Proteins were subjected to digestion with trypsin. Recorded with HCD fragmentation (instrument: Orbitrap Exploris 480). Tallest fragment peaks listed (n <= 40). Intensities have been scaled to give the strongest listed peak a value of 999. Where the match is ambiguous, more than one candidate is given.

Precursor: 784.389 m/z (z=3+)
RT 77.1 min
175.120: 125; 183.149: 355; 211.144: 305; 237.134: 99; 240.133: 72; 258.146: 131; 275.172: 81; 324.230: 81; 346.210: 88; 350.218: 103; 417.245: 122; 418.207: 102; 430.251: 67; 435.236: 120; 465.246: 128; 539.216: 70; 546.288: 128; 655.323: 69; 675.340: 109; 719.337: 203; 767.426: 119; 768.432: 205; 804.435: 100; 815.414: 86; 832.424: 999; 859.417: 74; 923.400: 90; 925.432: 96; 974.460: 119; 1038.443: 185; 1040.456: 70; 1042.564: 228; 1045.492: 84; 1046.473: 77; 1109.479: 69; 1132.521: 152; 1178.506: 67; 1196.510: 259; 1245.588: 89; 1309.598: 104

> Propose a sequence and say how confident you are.
KM(+15.99)LADSGLPIISADTM(+15.99)EEAAQK
Probability: 99%

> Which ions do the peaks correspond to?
[(183.149, "internal LP-CO"), (211.144, "internal LP"), (258.146, "y2-NH3"), (275.172, "y2"), (324.230, "internal LPI"), (346.210, "y3"), (417.245, "y4"), (465.246, "b9(2+)"), (546.288, "y5"), (675.340, "y6"), (719.337, "b7"), (832.424, "b8"), (859.417, "y8-CH4SO"), (1038.443, "y9"), (1042.564, "b10"), (1109.479, "y10"), (1132.521, "y11-CH4SO"), (1178.506, "y11-H2O"), (1196.510, "y11"), (1309.598, "y12")]